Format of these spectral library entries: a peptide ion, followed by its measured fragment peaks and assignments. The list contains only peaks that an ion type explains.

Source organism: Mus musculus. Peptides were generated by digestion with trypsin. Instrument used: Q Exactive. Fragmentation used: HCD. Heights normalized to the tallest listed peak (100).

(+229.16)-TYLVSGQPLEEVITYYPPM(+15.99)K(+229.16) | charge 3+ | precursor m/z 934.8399
978.545 / 89 b7, 960.538 / 5 b7-H2O, 950.550 / 9 a7, 880.481 / 8 y5, 850.486 / 8 b6
816.481 / 16 y5-CH4SO, 793.465 / 12 b5, 717.416 / 43 y4, 706.433 / 40 b4, 653.418 / 100 y4-CH4SO
620.364 / 14 y3, 607.365 / 30 b3, 579.372 / 4 a3, 556.365 / 32 y3-CH4SO, 523.312 / 5 y2
494.281 / 12 b2, 469.229 / 41 int(PLEE), 459.313 / 16 y2-CH4SO, 376.276 / 20 y1, 359.212 / 38 y4(2+)
340.186 / 44 int(PLE), 331.218 / 5 b1, 327.213 / 28 y4-CH4SO(2+), 310.685 / 21 y3(2+), 278.686 / 14 y3-CH4SO(2+)
273.119 / 8 int(SGQ), 259.092 / 16 int(EE), 243.134 / 8 int(LE), 241.082 / 11 int(EE-H2O), 230.170 / 19 cleaved tag
215.139 / 5 int(IT), 211.144 / 32 int(PL), 197.129 / 5 int(IT-H2O), 186.087 / 5 int(GQ), 183.149 / 34 int(PL-CO)
145.061 / 6 int(SG), 136.076 / 17 imm Y
Confidence in the match: 0.99

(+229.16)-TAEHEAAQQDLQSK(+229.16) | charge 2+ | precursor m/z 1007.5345
1310.623 / 15 b10, 1218.670 / 19 y9 iso1, 1217.665 / 14 y9, 1067.527 / 7 b8, 998.525 / 13 prec-H2O(2+)
947.536 / 7 y6, 939.474 / 15 b7, 868.435 / 24 b6, 819.475 / 15 y5, 797.400 / 50 b5
769.402 / 16 a5, 704.451 / 68 y4, 668.355 / 43 b4, 640.361 / 25 a4, 591.364 / 30 y3
534.269 / 6 b8(2+), 531.298 / 79 b3, 503.303 / 29 a3, 463.308 / 45 y2, 402.255 / 35 b2
376.276 / 32 y1, 374.259 / 7 a2, 331.218 / 33 b1, 303.223 / 15 a1, 267.108 / 13 int(EH)
230.170 / 100 cleaved tag, 110.072 / 15 imm H
Confidence in the match: 0.99